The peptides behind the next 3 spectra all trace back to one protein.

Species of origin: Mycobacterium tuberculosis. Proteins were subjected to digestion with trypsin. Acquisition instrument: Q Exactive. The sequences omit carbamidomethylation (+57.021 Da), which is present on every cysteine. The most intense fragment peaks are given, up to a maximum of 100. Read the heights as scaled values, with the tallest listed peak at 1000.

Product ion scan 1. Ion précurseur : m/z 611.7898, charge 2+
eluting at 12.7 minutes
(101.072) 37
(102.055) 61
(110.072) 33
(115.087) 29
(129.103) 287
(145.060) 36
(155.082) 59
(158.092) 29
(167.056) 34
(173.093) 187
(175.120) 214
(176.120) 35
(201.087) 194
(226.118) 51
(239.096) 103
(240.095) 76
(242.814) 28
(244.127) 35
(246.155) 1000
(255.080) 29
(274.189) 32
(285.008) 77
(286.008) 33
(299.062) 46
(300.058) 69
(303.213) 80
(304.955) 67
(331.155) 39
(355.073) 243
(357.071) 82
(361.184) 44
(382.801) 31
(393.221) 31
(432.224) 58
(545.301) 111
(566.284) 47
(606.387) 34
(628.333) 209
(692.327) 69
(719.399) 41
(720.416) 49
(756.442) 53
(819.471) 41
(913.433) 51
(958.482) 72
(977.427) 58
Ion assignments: {"y1 +R": 175.120, "y2 +A": 246.155, "y3 +D": 361.184, "y4 +A": 432.224, "y5 +L": 545.301, "y6 +M(+15.99)": 692.327, "b2 +AE": 201.087, "b9": 977.427, "y1-NH3": 158.092, "y7-CH4SO": 756.442, "b9-CH4SO": 913.433, "a2": 173.093, "internal DK": 244.127, "E immonium": 102.055}
Call: AESDKM(+15.99)LADAR
Assignment confidence: near certain
Lower-ranked matches: nothing close

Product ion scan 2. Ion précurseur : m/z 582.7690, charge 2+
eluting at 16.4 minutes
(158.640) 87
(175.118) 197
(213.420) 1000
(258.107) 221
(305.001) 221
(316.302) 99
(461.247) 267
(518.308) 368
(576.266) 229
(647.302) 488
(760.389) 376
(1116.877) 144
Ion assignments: {"y1 +R": 175.118, "y4 +AQS": 461.247, "y5 +D": 576.266, "y6 +A": 647.302, "y7 +L": 760.389, "b3 +ADA": 258.107}
Call: ADAM(+15.99)LADAQSR
Assignment confidence: near certain
Lower-ranked matches: nothing close

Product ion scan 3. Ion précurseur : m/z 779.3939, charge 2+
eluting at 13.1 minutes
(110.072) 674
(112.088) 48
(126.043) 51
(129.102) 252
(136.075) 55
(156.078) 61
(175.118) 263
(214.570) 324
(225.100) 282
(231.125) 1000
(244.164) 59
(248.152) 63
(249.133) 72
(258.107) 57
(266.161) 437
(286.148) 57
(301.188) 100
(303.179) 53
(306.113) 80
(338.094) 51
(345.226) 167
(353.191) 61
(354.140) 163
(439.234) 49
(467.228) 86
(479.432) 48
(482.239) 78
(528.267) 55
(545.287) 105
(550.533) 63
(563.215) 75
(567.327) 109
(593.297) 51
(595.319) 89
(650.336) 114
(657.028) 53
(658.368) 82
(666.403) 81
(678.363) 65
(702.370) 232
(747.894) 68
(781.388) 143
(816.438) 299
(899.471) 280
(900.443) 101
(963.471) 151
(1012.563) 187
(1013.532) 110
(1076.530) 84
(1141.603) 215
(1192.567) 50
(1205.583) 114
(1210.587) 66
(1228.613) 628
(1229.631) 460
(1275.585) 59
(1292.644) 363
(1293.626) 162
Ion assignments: {"y1 +R": 175.118, "y2 +Q": 303.179, "y4 +NQ": 545.287, "y5 +I": 658.368, "y7 +GT": 816.438, "y8 +M(+15.99)": 963.471, "y10 +EI": 1205.583, "y11 +S": 1292.644, "b2 +KH": 266.161, "b3 +S": 353.191, "b4 +E": 482.239, "b5 +I": 595.319, "y2-NH3": 286.148, "y8-CH4SO": 899.471, "y9-CH4SO": 1012.563, "y10-CH4SO": 1141.603, "y11-NH3": 1275.585, "b2-H2O": 248.152, "b2-NH3": 249.133, "b6-CH4SO": 678.363, "a5": 567.327, "internal M(+15.99)GT": 306.113, "internal HSE": 354.140, "internal HSEI": 467.228, "H immonium": 110.072, "R-NH3 immonium": 112.088}
Call: KHSEIM(+15.99)GTINQQR
Assignment confidence: near certain
Lower-ranked matches: nothing close

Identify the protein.
Cell wall synthesis protein Wag31 (wag31, P9WMU1).

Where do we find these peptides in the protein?
AESDKMLADAR (123-133), ADAMLADAQSR (158-168), KHSEIMGTINQQR (190-202).

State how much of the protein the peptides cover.
13% of the sequence (35 out of 260 residues).